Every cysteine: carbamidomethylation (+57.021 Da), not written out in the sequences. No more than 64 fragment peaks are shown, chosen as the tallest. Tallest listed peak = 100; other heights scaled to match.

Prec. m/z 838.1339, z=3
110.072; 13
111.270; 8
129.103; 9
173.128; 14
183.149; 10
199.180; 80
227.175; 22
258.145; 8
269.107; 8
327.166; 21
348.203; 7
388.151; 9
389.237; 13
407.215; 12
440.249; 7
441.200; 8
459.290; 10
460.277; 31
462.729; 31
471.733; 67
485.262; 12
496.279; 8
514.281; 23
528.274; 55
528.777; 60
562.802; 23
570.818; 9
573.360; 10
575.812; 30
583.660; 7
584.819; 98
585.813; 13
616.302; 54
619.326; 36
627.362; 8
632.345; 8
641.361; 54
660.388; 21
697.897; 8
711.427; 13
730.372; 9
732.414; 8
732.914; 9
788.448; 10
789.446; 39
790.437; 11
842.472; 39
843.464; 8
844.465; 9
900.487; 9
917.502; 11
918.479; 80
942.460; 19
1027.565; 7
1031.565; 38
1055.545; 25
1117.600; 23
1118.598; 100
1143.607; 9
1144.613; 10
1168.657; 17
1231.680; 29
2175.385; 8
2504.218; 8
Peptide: LLPLHHMPTQLLSIEESLALQ(deam)K
Estimated confidence: 99%
Chemical formula: C114H190N28O33S; Precursor error: +1.1 ppm; From protein: DNA-directed RNA polymerase II subunit GRINL1A (POLR2M, P0CAP2); Location: 293-314; Species: Homo sapiens; Precursor neutral mass: 2511.380 Da
Explained peaks:
110.072; 13 = H immonium
111.270; 8 = unknown
129.103; 9 = y1-H2O
173.128; 14 = unknown
183.149; 10 = unknown
199.180; 80 = a2
227.175; 22 = b2
258.145; 8 = y2-H2O
269.107; 8 = internal-HM
327.166; 21 = internal-PTQ
348.203; 7 = internal-PLH
388.151; 9 = unknown
389.237; 13 = y3
407.215; 12 = unknown
440.249; 7 = internal-PTQL
441.200; 8 = unknown
459.290; 10 = unknown
460.277; 31 = y4
462.729; 31 = unknown
471.733; 67 = unknown
485.262; 12 = internal-PLHH
496.279; 8 = unknown
514.281; 23 = unknown
528.274; 55 = unknown
528.777; 60 = unknown
562.802; 23 = unknown
570.818; 9 = unknown
573.360; 10 = y5
575.812; 30 = b10-H2O^2+
583.660; 7 = unknown
584.819; 98 = b10^2+
585.813; 13 = unknown
616.302; 54 = internal-PLHHM
619.326; 36 = unknown
627.362; 8 = unknown
632.345; 8 = unknown
641.361; 54 = b11^2+
660.388; 21 = y6
697.897; 8 = b12^2+
711.427; 13 = b6
730.372; 9 = unknown
732.414; 8 = b13-H2O^2+
732.914; 9 = b13-NH3^2+
788.448; 10 = unknown
789.446; 39 = y7
790.437; 11 = unknown
842.472; 39 = b7
843.464; 8 = unknown
844.465; 9 = unknown
900.487; 9 = unknown
917.502; 11 = unknown
918.479; 80 = y8
942.460; 19 = unknown
1027.565; 7 = unknown
1031.565; 38 = y9
1055.545; 25 = unknown
1117.600; 23 = unknown
1118.598; 100 = y10
1143.607; 9 = y20^2+
1144.613; 10 = unknown
1168.657; 17 = unknown
1231.680; 29 = y11
2175.385; 8 = unknown
2504.218; 8 = unknown

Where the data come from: Sample origin: Homo sapiens. Protease: trypsin. Fragmentation used: HCD.